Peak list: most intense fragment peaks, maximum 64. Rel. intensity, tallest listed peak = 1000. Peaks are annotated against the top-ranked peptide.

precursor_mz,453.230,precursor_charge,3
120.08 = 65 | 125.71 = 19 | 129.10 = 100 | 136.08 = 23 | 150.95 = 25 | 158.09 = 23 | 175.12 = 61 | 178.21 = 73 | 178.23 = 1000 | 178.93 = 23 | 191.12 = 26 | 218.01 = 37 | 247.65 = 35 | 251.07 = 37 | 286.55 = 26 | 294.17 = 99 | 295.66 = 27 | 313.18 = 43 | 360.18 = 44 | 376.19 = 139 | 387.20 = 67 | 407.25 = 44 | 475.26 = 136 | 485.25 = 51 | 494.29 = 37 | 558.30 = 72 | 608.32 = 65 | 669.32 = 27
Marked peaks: 175.12 y1 +R; 376.19 y3 +SN; 475.26 y4 +V; 294.17 b2 +RH; 407.25 b3 +I; 247.65 b4^2 +S; 608.32 b5 +N; 158.09 y1-17; 558.30 y5-64; 295.66 b5-18^2; 360.18 b6-17^2
Shortlist:
- RHISNQM[Oxidation]VSNR, 0.99
Molecular formula: C53H92N22O18S
Theoretical neutral mass: 1356.6681 Da
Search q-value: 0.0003
Observed mass: 1356.668 Da

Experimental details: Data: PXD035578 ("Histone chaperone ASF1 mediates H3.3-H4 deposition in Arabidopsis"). This sample is of Arabidopsis thaliana origin. The study asks whether the Arabidopsis histone chaperone ASF1 works with the HIRA (H3.3) or CAF-1 (H3.1) deposition pathway. Immunoprecipitation-mass spectrometry of tagged ASF1A and ASF1B from inflorescences identified interacting proteins, alongside genetic, chromatin and transcriptomic analyses of asf1 mutants. Conditions of this sample: strain: Col-0; method: IP-MS, 140 min gradient, Orbitrap. Cleaved with trypsin. Fragmentation = HCD.